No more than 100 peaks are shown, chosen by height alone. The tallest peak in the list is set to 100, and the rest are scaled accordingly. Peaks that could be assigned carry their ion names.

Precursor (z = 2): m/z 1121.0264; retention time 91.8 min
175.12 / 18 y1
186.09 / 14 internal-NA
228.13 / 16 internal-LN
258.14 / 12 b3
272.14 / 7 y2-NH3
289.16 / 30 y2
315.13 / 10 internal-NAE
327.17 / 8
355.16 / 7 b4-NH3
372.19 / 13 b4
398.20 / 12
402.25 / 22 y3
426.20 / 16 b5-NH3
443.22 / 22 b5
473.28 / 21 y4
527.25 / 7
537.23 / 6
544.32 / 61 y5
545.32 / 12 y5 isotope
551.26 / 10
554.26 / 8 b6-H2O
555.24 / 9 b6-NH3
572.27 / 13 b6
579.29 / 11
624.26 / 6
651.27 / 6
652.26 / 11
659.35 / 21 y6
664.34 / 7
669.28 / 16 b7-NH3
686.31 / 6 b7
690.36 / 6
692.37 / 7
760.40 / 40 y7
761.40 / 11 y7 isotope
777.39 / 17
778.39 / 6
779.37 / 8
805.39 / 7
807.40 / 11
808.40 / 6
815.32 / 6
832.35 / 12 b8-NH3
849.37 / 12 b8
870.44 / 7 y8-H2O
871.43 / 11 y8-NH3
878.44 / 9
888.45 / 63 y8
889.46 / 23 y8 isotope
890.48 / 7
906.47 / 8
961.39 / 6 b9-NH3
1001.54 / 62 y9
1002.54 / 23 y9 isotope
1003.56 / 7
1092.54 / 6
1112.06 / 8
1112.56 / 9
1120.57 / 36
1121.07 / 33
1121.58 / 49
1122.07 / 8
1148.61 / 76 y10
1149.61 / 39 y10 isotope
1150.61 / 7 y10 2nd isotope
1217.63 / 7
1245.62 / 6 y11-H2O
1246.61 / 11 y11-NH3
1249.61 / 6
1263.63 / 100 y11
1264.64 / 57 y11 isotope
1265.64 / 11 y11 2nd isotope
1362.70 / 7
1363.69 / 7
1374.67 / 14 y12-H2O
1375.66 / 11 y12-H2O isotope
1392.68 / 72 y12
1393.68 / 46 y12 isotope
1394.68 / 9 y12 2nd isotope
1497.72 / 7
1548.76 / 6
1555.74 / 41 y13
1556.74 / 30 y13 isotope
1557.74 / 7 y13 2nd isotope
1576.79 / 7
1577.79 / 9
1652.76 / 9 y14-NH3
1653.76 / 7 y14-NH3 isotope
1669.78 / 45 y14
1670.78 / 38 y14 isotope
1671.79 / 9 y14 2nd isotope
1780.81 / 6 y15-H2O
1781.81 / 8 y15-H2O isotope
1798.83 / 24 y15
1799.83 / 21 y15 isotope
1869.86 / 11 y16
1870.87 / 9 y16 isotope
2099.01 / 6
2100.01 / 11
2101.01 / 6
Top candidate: SGLNAENYEN[Deamidated]FIQTDAAINR (high)
Modifications: deamidation on N10; Formula: C95H145N27O36; Calculated mass: 2240.0346 Da; Matched intensity: 76%; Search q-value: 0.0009; Neutral mass: 2240.038 Da

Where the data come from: Protease for the digest: trypsin. Note that the data were acquired on Q Exactive HF with HCD fragmentation.